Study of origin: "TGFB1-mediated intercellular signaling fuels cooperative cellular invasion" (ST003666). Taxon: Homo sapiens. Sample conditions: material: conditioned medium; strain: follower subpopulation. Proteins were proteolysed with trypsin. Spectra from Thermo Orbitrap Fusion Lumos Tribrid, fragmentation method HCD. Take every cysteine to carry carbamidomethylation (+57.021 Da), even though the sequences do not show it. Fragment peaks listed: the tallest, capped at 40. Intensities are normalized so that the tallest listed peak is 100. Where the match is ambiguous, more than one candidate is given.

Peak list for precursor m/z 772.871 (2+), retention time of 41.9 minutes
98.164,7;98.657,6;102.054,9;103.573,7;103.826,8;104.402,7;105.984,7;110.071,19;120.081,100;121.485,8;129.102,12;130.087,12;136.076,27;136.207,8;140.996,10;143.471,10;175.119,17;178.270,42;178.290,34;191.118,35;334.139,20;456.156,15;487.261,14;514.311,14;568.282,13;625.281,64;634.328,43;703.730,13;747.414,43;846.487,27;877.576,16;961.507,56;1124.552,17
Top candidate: FADSYDVLFASGPR (99%)
Mods: none | Intensity explained: 52% | Protein: Procollagen-lysine,2-oxoglutarate 5-dioxygenase 1 (PLOD1, Q02809) | Location: 98-111 | Protein's organism: Homo sapiens | Peptide ends: one end was not made by the enzyme
Fragment annotation: {"imm. F": 120.081, "imm. Y": 136.076, "y1": 175.119, "a2": 191.118, "b3": 334.139, "y5": 487.261, "y6": 634.328, "y7": 747.414, "y8": 846.487, "y9": 961.507}